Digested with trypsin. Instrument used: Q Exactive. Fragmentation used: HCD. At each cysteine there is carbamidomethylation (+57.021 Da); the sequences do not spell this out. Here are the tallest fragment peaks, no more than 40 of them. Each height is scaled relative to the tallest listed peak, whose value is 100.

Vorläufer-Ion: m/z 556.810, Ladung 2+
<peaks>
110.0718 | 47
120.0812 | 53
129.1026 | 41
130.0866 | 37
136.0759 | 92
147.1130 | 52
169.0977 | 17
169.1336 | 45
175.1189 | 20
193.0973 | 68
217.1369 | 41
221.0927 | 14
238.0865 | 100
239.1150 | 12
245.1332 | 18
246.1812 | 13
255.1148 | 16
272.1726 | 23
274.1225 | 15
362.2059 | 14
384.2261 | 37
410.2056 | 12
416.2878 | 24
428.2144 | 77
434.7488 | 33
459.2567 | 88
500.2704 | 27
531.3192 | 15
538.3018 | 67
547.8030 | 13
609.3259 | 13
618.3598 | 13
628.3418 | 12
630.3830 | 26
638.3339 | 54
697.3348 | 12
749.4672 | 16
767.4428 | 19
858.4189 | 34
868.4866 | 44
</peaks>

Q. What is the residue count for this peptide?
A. 10 residues long.

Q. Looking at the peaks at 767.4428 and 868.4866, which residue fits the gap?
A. The gap amounts to 101.0438; the matching residue is threonine (T) at residue mass 101.0477.

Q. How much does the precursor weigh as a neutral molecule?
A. 1111.605 Da. Working: subtract the proton mass 1.00728 from the m/z, then multiply by 2.

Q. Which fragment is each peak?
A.
- 147.1130: y1 +K
- 246.1812: y2 +V
- 416.2878: y4 +LG
- 531.3192: y5 +D
- 630.3830: y6 +V
- 767.4428: y7 +H
- 384.2261: y7²⁺
- 868.4866: y8 +T
- 434.7488: y8²⁺
- 500.2704: y9²⁺ +M
- 245.1332: b2 +LM
- 697.3348: b6
- 129.1026: y1-H2O
- 130.0866: y1-NH3
- 217.1369: a2
- 547.8030: precursor-H2O²⁺
- 110.0718: immonium H

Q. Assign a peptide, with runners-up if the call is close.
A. {"LMTHVDLGVK": "99%"}

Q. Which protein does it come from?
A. Chaperone Ric-8B (RIC8B, Q9NVN3, Homo sapiens), residues 412 to 421 (other genes whose proteins hold it: 12).